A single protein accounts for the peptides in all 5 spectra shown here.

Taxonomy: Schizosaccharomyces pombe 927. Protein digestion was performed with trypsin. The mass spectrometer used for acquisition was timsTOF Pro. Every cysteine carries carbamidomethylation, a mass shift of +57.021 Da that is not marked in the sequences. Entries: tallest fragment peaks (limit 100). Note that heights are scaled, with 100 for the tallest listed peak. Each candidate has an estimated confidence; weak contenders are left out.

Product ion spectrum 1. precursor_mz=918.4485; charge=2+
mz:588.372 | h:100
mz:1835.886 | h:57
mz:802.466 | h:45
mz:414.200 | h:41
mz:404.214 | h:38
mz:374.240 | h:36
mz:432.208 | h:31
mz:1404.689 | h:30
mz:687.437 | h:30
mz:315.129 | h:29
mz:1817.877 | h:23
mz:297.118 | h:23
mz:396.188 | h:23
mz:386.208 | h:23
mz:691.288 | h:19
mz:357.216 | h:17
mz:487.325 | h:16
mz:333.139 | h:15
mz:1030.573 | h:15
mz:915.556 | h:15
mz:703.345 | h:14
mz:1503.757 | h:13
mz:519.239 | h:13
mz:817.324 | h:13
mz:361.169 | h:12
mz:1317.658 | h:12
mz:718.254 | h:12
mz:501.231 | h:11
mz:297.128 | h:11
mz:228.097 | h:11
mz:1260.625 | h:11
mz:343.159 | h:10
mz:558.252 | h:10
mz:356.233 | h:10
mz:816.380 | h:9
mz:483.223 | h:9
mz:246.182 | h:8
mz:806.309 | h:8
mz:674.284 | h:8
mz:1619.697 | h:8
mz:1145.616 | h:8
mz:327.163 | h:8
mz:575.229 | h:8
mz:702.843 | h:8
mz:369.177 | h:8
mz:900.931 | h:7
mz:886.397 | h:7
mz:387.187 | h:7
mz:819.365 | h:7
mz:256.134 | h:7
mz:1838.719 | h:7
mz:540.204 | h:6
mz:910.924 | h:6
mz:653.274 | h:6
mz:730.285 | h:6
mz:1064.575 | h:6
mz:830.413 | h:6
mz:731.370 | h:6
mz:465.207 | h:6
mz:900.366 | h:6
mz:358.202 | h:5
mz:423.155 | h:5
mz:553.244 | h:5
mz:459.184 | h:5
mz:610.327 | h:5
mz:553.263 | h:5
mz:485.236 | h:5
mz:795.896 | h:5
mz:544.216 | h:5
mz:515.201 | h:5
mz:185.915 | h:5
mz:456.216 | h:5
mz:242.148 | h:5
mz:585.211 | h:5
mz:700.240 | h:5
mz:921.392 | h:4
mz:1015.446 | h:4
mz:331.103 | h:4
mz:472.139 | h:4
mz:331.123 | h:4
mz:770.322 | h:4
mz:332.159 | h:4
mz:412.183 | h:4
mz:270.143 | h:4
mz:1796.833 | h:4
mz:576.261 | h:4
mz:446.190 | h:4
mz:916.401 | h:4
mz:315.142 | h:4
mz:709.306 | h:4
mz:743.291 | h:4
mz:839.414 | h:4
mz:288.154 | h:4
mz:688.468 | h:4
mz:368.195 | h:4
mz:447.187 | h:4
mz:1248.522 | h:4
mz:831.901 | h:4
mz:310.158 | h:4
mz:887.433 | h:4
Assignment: ASSSVSGDDDLDVTIQVK
Estimated probability: 0.99
Ions assigned:
b(3)-H2O 228.097
int(IQ) 242.148
y(2) 246.182
b(4)-H2O 315.129
b(4) 333.139
y(3)-NH3 357.216
int(SSSV) 361.169
y(3) 374.240
a(5) 404.214
b(5)-H2O 414.200
b(5) 432.208
y(4) 487.325
b(6)-H2O 501.231
b(6) 519.239
b(7)-H2O 558.252
b(7) 576.261
y(5) 588.372
y(6) 687.437
b(8) 691.288
y(13)^2 702.843
y(15)^2 795.896
y(7) 802.466
b(9) 806.309
y(16)-H2O^2 830.413
y(16)^2 839.414
y(8) 915.556
y(9) 1030.573
y(10) 1145.616
b(13) 1248.522
y(11) 1260.625
y(12) 1317.658
y(13) 1404.689
y(14) 1503.757
precursor 1835.886

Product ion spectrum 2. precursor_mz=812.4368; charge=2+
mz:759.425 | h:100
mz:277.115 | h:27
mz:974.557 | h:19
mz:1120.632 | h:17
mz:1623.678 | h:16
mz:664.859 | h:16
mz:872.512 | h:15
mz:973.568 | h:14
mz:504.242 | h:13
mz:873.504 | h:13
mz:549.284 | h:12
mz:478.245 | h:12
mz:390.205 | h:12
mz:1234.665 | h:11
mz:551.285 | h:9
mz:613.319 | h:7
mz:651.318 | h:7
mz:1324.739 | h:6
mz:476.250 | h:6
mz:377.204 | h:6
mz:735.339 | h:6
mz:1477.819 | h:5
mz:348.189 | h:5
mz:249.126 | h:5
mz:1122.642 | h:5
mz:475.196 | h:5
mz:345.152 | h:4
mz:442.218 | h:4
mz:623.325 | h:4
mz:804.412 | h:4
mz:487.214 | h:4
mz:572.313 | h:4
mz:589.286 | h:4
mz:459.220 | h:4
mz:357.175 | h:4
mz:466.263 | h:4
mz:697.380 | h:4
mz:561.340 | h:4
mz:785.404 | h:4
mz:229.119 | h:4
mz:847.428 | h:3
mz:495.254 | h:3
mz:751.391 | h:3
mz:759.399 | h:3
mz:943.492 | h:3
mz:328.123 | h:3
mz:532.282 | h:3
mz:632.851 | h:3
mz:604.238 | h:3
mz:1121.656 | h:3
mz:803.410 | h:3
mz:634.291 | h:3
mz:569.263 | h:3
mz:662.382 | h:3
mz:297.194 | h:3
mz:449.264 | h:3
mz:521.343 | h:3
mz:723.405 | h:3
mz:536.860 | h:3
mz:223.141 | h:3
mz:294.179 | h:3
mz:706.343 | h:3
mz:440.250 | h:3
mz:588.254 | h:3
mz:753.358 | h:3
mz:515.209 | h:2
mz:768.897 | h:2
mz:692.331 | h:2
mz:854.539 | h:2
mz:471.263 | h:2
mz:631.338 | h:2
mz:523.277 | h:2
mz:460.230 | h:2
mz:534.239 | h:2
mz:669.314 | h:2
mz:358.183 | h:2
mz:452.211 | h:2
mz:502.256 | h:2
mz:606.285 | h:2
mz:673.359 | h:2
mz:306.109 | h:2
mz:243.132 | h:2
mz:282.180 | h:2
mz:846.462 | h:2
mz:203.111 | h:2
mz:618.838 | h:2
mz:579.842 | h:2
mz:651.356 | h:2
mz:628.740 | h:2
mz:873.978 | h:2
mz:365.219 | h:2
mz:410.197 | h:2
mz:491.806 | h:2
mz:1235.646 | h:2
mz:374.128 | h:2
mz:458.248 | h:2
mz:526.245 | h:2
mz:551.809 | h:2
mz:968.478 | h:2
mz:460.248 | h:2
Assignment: FELNFTLPIATTEK
Estimated probability: 0.99
Ions assigned:
int(EL) 243.132
a(2) 249.126
b(2) 277.115
int(PIA) 282.180
int(ELN) 357.175
y(3) 377.204
b(3) 390.205
y(4)-H2O 460.248
a(4) 476.250
y(4) 478.245
b(4)-NH3 487.214
b(4) 504.242
y(5) 549.284
y(10)-H2O^2 551.809
int(PIATTE) 613.319
b(5)-NH3 634.291
b(5) 651.318
y(6) 662.382
b(6)-NH3 735.339
y(7) 759.425
b(7)-H2O 847.428
y(8) 872.512
y(9) 973.568
y(10) 1120.632
y(11) 1234.665

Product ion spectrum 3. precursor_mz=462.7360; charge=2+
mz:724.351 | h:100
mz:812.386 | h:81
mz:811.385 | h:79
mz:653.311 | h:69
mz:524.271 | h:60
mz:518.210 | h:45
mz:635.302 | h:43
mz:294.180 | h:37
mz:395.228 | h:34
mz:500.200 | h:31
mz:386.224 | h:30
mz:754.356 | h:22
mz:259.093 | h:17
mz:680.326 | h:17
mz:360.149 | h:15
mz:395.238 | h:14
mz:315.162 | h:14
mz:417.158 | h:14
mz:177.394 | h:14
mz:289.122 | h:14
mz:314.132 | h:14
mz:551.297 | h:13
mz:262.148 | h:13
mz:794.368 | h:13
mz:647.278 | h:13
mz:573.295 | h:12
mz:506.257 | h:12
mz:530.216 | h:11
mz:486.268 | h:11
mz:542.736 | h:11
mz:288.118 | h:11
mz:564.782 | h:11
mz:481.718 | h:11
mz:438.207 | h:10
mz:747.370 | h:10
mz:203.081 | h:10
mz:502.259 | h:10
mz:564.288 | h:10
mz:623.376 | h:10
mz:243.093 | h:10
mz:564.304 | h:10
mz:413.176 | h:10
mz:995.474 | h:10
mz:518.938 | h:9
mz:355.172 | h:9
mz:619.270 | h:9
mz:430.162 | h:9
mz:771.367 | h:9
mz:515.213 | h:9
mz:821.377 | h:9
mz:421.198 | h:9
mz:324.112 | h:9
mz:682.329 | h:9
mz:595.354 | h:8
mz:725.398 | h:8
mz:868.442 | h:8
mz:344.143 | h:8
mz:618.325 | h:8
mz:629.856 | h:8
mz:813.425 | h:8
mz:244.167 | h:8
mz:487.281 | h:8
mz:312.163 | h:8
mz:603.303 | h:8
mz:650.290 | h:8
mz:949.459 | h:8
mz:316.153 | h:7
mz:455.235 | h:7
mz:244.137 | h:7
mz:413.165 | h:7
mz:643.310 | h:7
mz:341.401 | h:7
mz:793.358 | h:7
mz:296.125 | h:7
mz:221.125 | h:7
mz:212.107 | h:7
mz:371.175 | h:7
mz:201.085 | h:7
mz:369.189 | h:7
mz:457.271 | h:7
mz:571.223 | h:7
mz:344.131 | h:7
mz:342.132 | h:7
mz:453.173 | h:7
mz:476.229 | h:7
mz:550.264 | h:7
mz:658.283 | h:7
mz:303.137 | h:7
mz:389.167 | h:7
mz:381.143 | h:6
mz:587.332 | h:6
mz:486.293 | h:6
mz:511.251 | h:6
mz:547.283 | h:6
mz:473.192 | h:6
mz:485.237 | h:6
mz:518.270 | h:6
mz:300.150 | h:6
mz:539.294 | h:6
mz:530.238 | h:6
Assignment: LSAEETFK
Estimated probability: 0.99
Ions assigned:
a(3) 244.167
int(SAE) 288.118
y(2) 294.180
y(3) 395.228
int(SAEE) 417.158
y(4)-H2O 506.257
y(4) 524.271
b(5) 530.238
y(5)-H2O 635.302
y(5) 653.311
y(6) 724.351
y(7)-H2O 793.358
y(7)-NH3 794.368
y(7) 811.385
y(7) isotope 812.386

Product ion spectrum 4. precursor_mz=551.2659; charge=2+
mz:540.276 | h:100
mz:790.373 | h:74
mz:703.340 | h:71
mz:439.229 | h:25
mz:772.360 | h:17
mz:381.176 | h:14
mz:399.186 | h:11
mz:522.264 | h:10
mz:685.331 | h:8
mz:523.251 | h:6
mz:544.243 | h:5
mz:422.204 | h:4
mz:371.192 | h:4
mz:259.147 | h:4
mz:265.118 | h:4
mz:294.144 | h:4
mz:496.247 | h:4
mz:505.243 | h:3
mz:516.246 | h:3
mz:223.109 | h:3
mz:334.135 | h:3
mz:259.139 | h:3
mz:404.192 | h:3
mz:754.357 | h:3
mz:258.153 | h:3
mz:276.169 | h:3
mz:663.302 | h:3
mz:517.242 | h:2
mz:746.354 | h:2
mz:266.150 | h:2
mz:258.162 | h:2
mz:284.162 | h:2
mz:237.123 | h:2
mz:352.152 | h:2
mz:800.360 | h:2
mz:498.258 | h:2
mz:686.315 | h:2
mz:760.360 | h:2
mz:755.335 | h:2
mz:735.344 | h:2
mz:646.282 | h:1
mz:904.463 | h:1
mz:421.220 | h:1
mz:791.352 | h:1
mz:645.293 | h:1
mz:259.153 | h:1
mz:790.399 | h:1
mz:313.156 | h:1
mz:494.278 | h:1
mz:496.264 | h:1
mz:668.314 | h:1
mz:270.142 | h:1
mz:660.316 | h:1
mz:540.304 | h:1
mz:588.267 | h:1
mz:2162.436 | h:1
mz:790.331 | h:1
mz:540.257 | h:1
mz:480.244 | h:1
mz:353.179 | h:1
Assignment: [Gln->pyro-Glu]-QSLSYTYTR
Estimated probability: 0.99
Ions assigned:
int(YT-CO) 237.123
y(2)-H2O 258.153
y(2)-NH3 259.139
int(YT) 265.118
y(2) 276.169
a(3) 284.162
b(3)-H2O 294.144
int(SYT) 352.152
a(4) 371.192
b(4)-H2O 381.176
b(4) 399.186
y(3)-H2O 421.220
y(3)-NH3 422.204
y(3) 439.229
y(4)-H2O 522.264
y(4)-NH3 523.251
y(4) 540.276
b(5)-H2O 544.243
b(6)-H2O 645.293
b(6) 663.302
y(5)-H2O 685.331
y(5)-NH3 686.315
y(5) 703.340
y(6)-H2O 772.360
y(6) 790.373

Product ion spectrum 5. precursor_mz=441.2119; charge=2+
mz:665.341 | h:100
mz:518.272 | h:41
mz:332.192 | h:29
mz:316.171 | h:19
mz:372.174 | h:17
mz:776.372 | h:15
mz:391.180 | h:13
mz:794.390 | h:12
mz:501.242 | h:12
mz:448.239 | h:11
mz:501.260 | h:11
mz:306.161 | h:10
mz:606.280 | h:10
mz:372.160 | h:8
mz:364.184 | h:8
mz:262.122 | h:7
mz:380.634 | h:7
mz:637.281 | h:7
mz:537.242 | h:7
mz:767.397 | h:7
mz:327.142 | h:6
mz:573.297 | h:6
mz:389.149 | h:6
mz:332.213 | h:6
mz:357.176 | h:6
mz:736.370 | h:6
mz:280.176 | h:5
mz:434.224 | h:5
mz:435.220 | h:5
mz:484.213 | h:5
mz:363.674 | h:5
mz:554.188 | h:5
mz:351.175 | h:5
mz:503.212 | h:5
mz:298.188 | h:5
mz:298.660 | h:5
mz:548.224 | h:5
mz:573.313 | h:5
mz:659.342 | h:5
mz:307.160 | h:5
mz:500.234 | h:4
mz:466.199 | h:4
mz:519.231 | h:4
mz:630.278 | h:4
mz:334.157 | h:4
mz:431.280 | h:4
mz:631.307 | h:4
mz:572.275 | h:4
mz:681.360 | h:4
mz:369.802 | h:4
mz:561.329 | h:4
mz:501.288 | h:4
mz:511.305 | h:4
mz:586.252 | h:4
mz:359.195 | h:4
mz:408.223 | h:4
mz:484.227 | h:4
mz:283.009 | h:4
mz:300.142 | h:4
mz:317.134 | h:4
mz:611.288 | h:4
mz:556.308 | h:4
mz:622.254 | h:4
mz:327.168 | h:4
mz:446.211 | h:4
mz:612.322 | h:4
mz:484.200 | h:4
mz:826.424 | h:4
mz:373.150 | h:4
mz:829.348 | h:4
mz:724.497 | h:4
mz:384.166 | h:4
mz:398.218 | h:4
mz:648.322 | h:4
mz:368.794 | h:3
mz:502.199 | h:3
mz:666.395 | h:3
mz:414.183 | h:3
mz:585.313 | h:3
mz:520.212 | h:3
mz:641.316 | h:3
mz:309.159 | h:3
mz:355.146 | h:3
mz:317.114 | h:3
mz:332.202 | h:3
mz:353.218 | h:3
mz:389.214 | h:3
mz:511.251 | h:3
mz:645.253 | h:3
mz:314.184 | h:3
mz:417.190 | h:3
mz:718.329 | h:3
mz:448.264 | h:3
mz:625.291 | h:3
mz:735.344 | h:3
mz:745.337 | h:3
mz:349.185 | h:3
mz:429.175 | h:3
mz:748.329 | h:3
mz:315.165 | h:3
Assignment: SEFWGQK
Estimated probability: 0.90
Ions assigned:
y(3)-H2O 314.184
y(3)-NH3 315.165
y(3) 332.192
y(4)-NH3 501.242
y(4) 518.272
int(FWGQ) 519.231
y(5)-NH3 648.322
y(5) 665.341
y(6)-H2O 776.372
y(6) 794.390

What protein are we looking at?
SAM50-like protein SPAC17C9.06 (SPAC17C9.06, Q10478).

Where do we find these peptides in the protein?
LSAEETFK (23-30), ASSSVSGDDDLDVTIQVK (111-128), QSLSYTYTR (264-272), SEFWGQK (308-314), FELNFTLPIATTEK (446-459).

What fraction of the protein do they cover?
The covered part amounts to 56 of 475 residues (12%).